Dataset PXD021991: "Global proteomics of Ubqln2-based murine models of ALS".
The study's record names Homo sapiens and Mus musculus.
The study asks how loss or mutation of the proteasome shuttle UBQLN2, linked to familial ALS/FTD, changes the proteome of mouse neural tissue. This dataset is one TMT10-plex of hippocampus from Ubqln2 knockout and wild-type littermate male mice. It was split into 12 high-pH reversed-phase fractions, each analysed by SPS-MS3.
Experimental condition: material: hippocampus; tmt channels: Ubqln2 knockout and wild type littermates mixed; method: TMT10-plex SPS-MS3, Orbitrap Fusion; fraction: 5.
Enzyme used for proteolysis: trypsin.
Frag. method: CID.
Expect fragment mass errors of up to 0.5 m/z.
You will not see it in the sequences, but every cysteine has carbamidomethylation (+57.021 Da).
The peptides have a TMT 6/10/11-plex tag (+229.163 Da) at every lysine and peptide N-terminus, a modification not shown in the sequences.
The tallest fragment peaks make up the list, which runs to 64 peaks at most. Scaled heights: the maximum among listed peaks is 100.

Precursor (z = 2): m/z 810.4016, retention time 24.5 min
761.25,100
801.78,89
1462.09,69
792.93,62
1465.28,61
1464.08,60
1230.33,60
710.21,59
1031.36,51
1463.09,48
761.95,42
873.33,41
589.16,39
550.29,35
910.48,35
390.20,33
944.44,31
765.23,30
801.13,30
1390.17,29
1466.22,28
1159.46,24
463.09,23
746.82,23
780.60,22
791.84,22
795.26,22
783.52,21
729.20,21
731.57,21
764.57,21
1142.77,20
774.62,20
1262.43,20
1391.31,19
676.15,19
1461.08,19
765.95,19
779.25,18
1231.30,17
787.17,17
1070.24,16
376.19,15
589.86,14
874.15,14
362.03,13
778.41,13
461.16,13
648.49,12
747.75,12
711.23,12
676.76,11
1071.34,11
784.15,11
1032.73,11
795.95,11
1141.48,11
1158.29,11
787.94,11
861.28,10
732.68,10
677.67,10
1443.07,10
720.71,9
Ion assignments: 362.03 (a1), 376.19 (y1), 390.20 (b1), 461.16 (b2), 463.09 (y2), 550.29 (y3), 589.16 (b3), 676.15 (b4), 710.21 (y4), 711.23 (y4 isotope), 729.20 (b5-H2O), 801.78 (prec-H2O++), 873.33 (y5), 874.15 (y5 isotope), 910.48 (b6), 944.44 (y6), 1031.36 (y7), 1070.24 (b7), 1071.34 (b7 isotope), 1141.48 (y8-H2O), 1159.46 (y8), 1230.33 (y9), 1231.30 (y9 isotope)
Interpretation: CAQSAYCSSK
Estimated confidence: very high
Alternatives: none in contention
Modified residues: only the fixed ones
Calculated monoisotopic mass: 1618.7849 Da
Error: +2.3 ppm
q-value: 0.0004
Protein match: Myotubularin-related protein 9 (Mtmr9, Q9Z2D0)
Protein positions: 380-389
Species: Mus musculus
Observed mass: 1618.789 Da
Residues whose order the peaks leave open: none